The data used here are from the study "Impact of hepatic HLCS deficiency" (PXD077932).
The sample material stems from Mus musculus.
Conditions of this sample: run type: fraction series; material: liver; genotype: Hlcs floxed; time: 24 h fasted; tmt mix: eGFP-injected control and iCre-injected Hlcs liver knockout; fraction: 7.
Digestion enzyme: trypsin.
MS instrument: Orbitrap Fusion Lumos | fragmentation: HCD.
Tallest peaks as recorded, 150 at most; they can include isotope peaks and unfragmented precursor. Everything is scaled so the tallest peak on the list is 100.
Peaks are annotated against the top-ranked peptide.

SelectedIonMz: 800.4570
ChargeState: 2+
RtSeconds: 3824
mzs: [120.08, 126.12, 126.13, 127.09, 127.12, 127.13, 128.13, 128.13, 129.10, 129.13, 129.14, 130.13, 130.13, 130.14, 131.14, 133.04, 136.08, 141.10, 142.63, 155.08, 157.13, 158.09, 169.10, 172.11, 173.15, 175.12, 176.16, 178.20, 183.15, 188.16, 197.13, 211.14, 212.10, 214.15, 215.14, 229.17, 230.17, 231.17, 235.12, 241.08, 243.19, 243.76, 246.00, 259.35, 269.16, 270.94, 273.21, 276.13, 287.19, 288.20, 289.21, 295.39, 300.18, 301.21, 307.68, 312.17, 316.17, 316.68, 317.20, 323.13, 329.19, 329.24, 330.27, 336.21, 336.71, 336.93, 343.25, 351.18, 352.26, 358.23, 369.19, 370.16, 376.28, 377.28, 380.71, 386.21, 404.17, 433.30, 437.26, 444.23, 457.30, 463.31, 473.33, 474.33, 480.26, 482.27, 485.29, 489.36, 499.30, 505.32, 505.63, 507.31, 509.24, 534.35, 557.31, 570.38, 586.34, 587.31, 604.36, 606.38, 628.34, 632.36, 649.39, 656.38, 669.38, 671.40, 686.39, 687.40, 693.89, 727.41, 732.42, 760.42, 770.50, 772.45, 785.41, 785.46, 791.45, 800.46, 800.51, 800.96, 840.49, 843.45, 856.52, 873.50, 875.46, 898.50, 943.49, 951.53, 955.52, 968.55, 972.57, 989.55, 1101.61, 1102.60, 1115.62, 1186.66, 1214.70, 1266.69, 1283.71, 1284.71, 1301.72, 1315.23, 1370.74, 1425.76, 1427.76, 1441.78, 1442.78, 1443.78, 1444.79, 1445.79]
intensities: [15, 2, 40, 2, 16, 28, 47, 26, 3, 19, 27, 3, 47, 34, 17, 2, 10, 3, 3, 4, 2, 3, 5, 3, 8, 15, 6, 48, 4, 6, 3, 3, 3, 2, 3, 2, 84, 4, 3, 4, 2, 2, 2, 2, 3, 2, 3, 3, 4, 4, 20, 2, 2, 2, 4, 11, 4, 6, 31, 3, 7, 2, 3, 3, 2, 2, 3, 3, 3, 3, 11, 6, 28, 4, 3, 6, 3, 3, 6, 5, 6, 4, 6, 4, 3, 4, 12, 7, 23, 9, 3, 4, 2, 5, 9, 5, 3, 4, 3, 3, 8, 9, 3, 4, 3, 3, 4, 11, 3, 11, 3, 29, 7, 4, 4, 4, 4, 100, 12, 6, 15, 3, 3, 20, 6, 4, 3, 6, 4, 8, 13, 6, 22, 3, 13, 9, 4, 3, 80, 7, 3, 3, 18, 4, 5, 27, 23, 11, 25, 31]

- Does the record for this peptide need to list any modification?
  Yes, it carries a TMT 6/10/11-plex tag on the N-terminus.

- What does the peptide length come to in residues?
  Residue count: 13.

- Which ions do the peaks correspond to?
  120.08 imm(F) | 126.12 reporter | 126.13 reporter | 127.09 int. GP-CO | 127.12 reporter | 127.13 reporter | 128.13 reporter | 128.13 reporter | 129.13 reporter | 129.14 reporter | 130.13 reporter | 130.13 reporter | 130.14 reporter | 131.14 reporter | 141.10 int. PA-CO | 155.08 int. GP | 158.09 y1-NH3 | 169.10 int. PA | 175.12 y1 | 212.10 int. GPG | 230.17 cleaved tag | 231.17 cleaved tag M+1 | 276.13 int. FQ | 289.21 a1 | 312.17 y3-NH3 | 316.17 int. PAF | 317.20 b1 | 329.19 y3 | 369.19 y4-NH3 | 386.21 y4 | 444.23 int. PAFQ | 457.30 a3 | 482.27 y5-NH3 | 485.29 b3 | 499.30 y5 | 557.31 int. PAFQL | 604.36 a4 | 628.34 y6 | 632.36 b4 | 656.38 int. PAFQLV | 727.41 y7 | 732.42 a5 | 760.42 b5 | 791.45 p-H2O++ | 800.46 p++ | 800.96 p++ M+1 | 840.49 y8 | 873.50 b6 | 951.53 y9-NH3 | 968.55 y9 | 972.57 b7 | 1101.61 b8 | 1115.62 y10 | 1186.66 y11 | 1214.70 b9 | 1266.69 y12-NH3 | 1283.71 y12 | 1284.71 y12 M+1

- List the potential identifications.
  (tmt)-SPAFQLVELGPGR
Est. probability: 0.99
Not ruled out: none close

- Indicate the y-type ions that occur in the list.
  y1, y3, y4, y5, y6, y7, y8, y9, y10, y11 and y12.